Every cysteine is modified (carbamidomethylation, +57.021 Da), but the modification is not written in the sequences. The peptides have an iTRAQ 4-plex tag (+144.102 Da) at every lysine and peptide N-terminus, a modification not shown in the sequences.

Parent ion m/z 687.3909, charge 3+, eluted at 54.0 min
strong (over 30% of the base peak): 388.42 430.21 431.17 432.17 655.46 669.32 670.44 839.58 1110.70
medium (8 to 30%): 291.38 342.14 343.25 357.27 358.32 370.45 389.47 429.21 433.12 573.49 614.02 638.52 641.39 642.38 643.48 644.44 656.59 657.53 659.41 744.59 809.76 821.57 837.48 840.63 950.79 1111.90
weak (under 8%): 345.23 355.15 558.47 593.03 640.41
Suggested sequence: KRPSLPSS(+79.97)PSPGLPK
Confidence in the match: 0.60
Lower-ranked matches: KRPS(+79.97)LPSSPSPGLPK (prob. 0.20); KRPSLPS(+79.97)SPSPGLPK (prob. 0.05); KRPSLPSSPS(+79.97)PGLPK (prob. 0.05)
From protein: Transforming growth factor beta-1-induced transcript 1 protein (TGFB1I1, O43294)
Residues: 134-148
Peak assignments (first sequence):
291.38 → y1
370.45 → y2-H2O or b4-H2O++
388.42 → y2
558.47 → y4
573.49 → b2
638.52 → y5-NH3
642.38 → a3
643.48 → y11-H2O++
655.46 → y5
656.59 → y5 M+1
744.59 → y13++
821.57 → y7-H2O
839.58 → y7
840.63 → y7 M+1
950.79 → b6-NH3

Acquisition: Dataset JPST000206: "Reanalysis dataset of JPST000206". Source organism: Homo sapiens. Sample conditions: strain: HCT116; material: cells; extract: IMAC phosphopeptide enrichment; itraq mix: metastatic clone (116, 117) and non-metastatic parent clone (114, 115). Proteins were proteolysed with trypsin. Analysis was carried out on LTQ Orbitrap Velos. Fragment masses are of low resolution, good to about 0.5 m/z.